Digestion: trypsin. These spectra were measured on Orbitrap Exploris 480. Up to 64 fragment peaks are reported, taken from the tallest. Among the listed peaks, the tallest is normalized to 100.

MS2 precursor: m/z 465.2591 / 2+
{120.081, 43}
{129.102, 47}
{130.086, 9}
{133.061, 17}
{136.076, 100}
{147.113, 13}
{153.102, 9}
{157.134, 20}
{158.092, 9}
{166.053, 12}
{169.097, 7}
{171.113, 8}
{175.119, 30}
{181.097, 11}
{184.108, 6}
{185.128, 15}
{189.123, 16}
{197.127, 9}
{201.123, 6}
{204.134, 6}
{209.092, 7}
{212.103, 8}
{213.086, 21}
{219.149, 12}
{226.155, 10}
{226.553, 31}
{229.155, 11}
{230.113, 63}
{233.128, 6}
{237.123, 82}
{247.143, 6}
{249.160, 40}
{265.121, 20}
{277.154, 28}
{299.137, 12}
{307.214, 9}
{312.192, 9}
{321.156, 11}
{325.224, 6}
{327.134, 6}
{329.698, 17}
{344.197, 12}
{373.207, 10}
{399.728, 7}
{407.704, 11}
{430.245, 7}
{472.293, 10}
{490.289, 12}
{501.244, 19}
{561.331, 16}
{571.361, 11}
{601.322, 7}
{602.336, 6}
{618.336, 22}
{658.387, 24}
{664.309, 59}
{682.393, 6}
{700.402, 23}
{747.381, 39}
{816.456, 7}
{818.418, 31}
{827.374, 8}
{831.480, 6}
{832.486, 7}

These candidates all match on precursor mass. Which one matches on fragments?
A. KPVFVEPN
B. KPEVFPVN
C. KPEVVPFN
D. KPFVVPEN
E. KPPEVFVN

A (KPVFVEPN).

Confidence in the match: secure
Identified fragments: 230.113: y2 | 120.081: imm. F | 700.402: b6 | 213.086: y2-NH3 | 133.061: y1 | 571.361: b5 | 472.293: b4 | 226.155: b2 | 307.214: b3-H2O | 212.103: y2-H2O | 682.393: b6-H2O | 325.224: b3